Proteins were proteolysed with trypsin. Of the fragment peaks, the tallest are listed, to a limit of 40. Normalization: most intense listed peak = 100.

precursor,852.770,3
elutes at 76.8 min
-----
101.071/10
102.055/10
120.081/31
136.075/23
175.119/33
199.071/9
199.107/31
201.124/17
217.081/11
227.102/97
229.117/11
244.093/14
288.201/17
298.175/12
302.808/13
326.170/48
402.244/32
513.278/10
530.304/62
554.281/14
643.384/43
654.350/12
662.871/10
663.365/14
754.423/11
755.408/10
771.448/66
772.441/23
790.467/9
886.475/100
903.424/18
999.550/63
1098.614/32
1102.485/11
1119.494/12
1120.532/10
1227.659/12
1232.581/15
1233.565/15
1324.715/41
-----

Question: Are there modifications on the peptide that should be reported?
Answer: None to report.

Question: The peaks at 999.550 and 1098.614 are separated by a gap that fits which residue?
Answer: Spacing 99.064 -> valine (V), residue mass 99.068.

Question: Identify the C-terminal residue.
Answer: R, arginine.

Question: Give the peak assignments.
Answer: 175.12 (y(1)) | 288.20 (y(2)) | 402.24 (y(3)) | 530.30 (y(4)) | 643.38 (y(5)) | 771.45 (y(6)) | 886.48 (y(7)) | 999.55 (y(8)) | 1098.61 (y(9)) | 1227.66 (y(10)) | 1324.72 (y(11)) | 662.87 (y(11)(2+)) | 229.12 (b(2)) | 903.42 (b(8)) | 1119.49 (b(10)) | 1232.58 (b(11)) | 513.28 (y(4)-NH3) | 754.42 (y(6)-NH3) | 654.35 (y(11)-NH3(2+)) | 1102.49 (b(10)-NH3) | 201.12 (a(2)) | 199.07 (int SE-H2O) | 199.11 (int PE-CO) | 217.08 (int SE) | 227.10 (int PE) | 244.09 (int NE) | 326.17 (int PEV) | 554.28 (int PEVLD) | 101.07 (Q immonium) | 102.06 (E immonium) | 120.08 (F immonium)

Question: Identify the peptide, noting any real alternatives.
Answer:
* LDLGNNEFSELPEVLDQIQNLR: 99%

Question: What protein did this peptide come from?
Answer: Leucine-rich repeat-containing protein 7 (Lrrc7, Q80TE7, Mus musculus), residues 189 to 210 (shared; other genes: 5).

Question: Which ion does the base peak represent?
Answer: m/z 886.475: y(7), the last 7 residues (DQIQNLR), charge 1+.

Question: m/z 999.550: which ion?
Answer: m/z 999.550 is assigned as y(8), that is, the last 8 residues (LDQIQNLR), charge 1+.